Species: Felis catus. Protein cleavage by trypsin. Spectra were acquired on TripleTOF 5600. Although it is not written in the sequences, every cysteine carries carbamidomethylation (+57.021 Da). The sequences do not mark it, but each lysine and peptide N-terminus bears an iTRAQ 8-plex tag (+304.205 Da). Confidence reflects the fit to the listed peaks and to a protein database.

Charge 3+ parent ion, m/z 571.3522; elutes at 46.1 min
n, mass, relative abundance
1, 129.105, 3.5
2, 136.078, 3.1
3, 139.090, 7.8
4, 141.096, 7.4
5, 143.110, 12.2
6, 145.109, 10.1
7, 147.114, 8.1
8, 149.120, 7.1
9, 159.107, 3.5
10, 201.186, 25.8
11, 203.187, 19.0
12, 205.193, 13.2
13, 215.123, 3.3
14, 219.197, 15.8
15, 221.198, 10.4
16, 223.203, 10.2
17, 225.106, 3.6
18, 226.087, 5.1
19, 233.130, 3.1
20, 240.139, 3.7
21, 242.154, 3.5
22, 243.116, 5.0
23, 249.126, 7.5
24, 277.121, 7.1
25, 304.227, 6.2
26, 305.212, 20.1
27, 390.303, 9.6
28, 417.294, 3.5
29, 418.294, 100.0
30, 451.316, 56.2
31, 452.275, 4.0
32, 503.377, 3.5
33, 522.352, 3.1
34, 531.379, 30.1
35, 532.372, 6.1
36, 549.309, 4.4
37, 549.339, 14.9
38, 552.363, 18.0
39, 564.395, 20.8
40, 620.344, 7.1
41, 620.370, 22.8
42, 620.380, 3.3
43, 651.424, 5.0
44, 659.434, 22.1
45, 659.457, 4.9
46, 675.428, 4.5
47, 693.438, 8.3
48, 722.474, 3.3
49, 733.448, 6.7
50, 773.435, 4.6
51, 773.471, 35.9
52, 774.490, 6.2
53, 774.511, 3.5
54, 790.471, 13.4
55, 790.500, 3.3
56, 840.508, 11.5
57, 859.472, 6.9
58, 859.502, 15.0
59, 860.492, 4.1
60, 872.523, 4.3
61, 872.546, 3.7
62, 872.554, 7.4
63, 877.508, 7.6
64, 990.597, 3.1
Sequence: LIQNVFEIK [99%]
PTMs: only the fixed ones
Elemental formula: C66[13C]14H134N18[15N]2O20
Calculated mass: 1711.0494 Da
Intensity explained: 46%
Bonds covered: 8 of 8
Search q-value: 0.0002
Source protein: Exocyst complex component 5 (EXOC5, A0ABI7Y8L7)
Position in protein: 287-295
Taxon: Felis catus
Ion assignments:
mz,ion
305.212,tag ion
390.303,a_1
418.294,b_1
451.316,y_1
503.377,a_2
531.379,b_2
564.395,y_2
659.434,b_3
675.428,y_3-H2O
693.438,y_3
773.471,b_4
840.508,y_4
872.554,b_5